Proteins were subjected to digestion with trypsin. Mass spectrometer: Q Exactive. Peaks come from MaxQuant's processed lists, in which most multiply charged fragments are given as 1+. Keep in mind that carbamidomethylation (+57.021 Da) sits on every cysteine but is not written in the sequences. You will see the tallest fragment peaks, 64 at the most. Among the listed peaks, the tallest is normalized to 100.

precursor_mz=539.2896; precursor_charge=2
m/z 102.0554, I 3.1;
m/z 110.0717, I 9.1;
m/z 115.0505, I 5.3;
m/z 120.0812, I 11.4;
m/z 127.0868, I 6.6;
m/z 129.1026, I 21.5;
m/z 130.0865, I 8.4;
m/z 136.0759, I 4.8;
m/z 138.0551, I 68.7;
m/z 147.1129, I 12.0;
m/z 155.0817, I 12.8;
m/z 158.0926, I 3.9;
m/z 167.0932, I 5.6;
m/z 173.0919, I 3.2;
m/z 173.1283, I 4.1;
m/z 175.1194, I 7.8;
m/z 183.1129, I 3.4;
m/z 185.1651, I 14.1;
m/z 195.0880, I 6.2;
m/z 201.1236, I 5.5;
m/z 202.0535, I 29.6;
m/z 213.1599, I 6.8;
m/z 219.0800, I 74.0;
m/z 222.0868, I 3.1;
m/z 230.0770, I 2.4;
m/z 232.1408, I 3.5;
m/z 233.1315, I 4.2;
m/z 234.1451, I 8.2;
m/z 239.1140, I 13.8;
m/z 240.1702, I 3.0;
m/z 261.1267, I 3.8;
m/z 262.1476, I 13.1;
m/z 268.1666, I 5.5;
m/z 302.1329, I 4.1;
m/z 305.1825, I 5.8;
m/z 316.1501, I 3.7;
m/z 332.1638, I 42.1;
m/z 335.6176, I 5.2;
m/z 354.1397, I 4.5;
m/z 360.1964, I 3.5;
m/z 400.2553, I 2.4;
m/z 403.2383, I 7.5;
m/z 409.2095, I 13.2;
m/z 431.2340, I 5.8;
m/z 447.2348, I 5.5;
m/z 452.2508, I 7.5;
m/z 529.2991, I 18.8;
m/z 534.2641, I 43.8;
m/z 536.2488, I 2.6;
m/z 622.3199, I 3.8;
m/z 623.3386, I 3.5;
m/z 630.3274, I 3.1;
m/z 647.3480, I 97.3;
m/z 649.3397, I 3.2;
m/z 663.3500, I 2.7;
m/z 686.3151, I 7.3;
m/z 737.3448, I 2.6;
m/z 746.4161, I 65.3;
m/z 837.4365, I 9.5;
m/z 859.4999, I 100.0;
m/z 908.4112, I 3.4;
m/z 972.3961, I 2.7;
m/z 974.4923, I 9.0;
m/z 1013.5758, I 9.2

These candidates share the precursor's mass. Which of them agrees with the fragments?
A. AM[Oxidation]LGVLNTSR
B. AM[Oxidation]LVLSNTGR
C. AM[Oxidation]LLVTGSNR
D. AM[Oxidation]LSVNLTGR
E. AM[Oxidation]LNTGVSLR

Result: B, AM[Oxidation]LVLSNTGR.

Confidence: very high
Fragment annotation: 175.1194 y1 +R | 232.1408 y2 +G | 447.2348 y4 +NT | 534.2641 y5 +S | 647.3480 y6 +L | 746.4161 y7 +V | 859.4999 y8 +L | 219.0800 b2 +AM[Oxidation] | 332.1638 b3 +L | 431.2340 b4 +V | 158.0926 y1-NH3 | 630.3274 y6-NH3 | 155.0817 b2-CH4SO | 268.1666 b3-CH4SO | 403.2383 a4 | 173.1283 int LS-CO | 183.1129 int LS-H2O | 185.1651 int LV-CO | 201.1236 int LS | 213.1599 int LV | 233.1315 int M[Oxidation]L-CO | 261.1267 int M[Oxidation]L | 360.1964 int M[Oxidation]LV